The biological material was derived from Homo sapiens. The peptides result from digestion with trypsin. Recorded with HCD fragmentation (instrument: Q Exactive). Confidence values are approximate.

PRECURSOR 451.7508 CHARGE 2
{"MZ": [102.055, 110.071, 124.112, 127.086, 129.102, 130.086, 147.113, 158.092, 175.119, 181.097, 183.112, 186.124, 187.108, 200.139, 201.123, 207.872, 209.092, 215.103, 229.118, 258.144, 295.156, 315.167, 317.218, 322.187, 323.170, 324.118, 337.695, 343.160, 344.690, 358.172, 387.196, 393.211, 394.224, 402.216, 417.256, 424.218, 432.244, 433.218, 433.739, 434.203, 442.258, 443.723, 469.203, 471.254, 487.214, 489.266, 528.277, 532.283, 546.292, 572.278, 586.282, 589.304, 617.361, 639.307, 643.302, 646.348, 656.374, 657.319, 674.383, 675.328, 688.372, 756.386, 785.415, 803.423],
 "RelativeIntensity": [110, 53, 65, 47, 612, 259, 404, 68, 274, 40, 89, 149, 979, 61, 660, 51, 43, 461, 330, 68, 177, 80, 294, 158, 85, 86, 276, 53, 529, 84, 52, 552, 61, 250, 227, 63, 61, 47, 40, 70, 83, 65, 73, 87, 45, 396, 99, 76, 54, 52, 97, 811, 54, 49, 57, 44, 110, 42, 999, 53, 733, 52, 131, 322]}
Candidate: VEGKGN[Deamidated]GIK [near certain]
Modified residues: deamidation on N6 | Formula: C38H67N11O14 | Calculated monoisotopic mass: 901.4869 Da | Precursor error: +0.2 ppm | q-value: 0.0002 | Protein: Eukaryotic translation initiation factor 5 (EIF5, P55010) | Taxon: Homo sapiens | Measured neutral mass: 901.487 Da
Identified fragments: imm(E) (102.055) | y1-H2O (129.102) | y1-NH3 (130.086) | y1 (147.113) | internal GK (186.124) | a2 (201.123) | b2 (229.118) | a3 (258.144) | internal EGK (315.167) | y3 (317.218) | y7 2+ (337.695) | internal GN[Deamidated]GI (343.160) | internal GKGN[Deamidated] (358.172) | y8-H2O 2+ (393.211) | y8 2+ (402.216) | y4 (432.244) | b5 (471.254) | y5 (489.266) | b6 (586.282) | y6 (617.361) | b7 (643.302) | y7 (674.383) | b8 (756.386) | y8-H2O (785.415) | y8 (803.423)